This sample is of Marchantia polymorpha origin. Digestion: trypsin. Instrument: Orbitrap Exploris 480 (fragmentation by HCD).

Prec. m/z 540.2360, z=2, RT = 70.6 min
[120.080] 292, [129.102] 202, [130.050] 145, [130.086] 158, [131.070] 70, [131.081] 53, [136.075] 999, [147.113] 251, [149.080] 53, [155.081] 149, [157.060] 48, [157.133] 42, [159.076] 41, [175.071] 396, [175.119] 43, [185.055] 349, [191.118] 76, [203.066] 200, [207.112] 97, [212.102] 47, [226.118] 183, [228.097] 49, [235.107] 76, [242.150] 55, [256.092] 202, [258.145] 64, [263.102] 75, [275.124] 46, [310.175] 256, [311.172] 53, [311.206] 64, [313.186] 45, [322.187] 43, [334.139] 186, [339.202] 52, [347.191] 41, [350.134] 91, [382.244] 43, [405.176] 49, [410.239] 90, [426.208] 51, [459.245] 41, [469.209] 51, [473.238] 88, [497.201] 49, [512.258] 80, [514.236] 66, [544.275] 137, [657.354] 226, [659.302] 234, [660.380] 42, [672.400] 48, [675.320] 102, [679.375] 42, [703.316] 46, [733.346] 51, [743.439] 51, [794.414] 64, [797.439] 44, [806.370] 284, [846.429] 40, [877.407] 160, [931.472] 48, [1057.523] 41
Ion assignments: y1 +K at 147.11; y2 +Y at 310.18; y3 +Y at 473.24; y4 +A at 544.28; y5 +D at 659.30; y6 +F at 806.37; y7 +A at 877.41; b2 +DS at 203.07; y1-H2O at 129.10; y1-NH3 at 130.09; b2-H2O at 185.06; b3-H2O at 256.09; a2 at 175.07; int SA-CO at 131.08; int SA at 159.08; int AY-CO at 207.11; int AY at 235.11; int FD at 263.10; int AFD at 334.14; int DAY at 350.13; int AFDA at 405.18; int FDAY at 497.20; imm F at 120.08; imm Y at 136.08
Top hit: DSAFDAYYK
Probability correct: 99%
Precursor mass error: -3.0 ppm
Cleavages seen: 7 of 8
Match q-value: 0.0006
Source protein: Band 7 domain-containing protein (AXG93_2931s1000, A0A176VVM3)
Residues: 73-81
Species: Marchantia polymorpha